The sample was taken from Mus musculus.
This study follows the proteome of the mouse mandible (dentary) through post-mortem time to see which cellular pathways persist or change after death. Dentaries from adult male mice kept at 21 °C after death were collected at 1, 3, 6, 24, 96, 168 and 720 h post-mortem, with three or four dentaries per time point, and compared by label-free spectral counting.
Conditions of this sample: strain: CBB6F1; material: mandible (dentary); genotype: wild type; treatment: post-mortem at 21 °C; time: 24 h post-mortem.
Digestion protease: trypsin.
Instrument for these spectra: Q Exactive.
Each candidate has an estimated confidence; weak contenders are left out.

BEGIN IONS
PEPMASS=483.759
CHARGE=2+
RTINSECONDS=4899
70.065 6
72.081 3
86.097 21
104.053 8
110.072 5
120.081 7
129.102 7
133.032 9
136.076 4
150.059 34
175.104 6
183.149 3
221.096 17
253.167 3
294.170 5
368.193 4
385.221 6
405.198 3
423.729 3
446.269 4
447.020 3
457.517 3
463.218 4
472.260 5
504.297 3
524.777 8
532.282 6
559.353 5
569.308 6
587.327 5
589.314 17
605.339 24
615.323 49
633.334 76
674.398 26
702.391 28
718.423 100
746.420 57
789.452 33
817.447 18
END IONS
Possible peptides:
  LRDFTLAM (secure)
Source protein: Olfactomedin-like protein 3 (Olfml3, Q8BK62)
Protein positions: 186-193
Organism: Mus musculus
Observed mass: 965.503 Da
Termini: one end was not made by the enzyme
Peak identities: y1 at 150.06, y2 at 221.10, b3 at 385.22, b4 at 532.28, b5 at 633.33, b6 at 746.42, b7 at 817.45, b2-NH3 at 253.17, b3-NH3 at 368.19, b5-H2O at 615.32, a4 at 504.30, a5 at 605.34, a6 at 718.42, imm(L/I) at 86.10, imm(M) at 104.05, imm(F) at 120.08